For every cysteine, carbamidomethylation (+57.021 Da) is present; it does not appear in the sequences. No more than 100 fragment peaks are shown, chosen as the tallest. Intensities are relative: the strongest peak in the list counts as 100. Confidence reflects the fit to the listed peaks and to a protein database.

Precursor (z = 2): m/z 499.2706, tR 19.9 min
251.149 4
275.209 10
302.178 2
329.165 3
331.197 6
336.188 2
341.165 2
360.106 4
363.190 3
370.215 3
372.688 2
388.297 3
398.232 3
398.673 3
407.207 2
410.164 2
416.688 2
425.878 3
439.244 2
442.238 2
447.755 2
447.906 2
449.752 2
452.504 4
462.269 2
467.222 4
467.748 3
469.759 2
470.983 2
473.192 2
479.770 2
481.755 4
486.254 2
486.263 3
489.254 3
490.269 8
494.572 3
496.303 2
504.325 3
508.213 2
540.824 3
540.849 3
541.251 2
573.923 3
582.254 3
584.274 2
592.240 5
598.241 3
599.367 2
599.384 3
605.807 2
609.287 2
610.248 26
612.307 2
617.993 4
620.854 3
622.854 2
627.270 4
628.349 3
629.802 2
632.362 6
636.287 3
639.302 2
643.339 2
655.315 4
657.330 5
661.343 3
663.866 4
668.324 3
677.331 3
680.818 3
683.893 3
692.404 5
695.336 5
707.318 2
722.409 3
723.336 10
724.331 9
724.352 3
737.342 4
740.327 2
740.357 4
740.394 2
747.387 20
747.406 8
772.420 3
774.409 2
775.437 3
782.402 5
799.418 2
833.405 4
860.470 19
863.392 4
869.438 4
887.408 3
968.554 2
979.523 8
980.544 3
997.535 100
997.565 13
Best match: HIDEDLKK (prob. 95%)
Chemical formula: C43H72N12O15; Monoisotopic mass: 996.5240 Da; Precursor mass error: +2.6 ppm; Bond coverage: 5 of 7; Protein: 4-hydroxyphenylpyruvate dioxygenase (hppD, A0A3M7THX7); Residues: 304-311; Peptide ends: one end was not made by the enzyme; Residues whose order the peaks leave open: E4-D5
Fragment annotation:
y2: 275.209
y3: 388.297
y5: 632.362
y6: 747.387
y7: 860.470
b2: 251.149
b5: 610.248
b6: 723.336
b5-H2O: 592.240
b7-H2O: 833.405
a5: 582.254
a6: 695.336
prec-H2O^2: 490.269
prec: 997.535
int(DED): 360.106
int(EDLK): 486.254

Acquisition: Material from Chryseobacterium nematophagum was analysed. Experimental condition: material: culture supernatant (secreted proteins); time: overnight culture; extract: TCA precipitation. The peptides come from proteins digested with trypsin. Instrument for these spectra: timsTOF HT.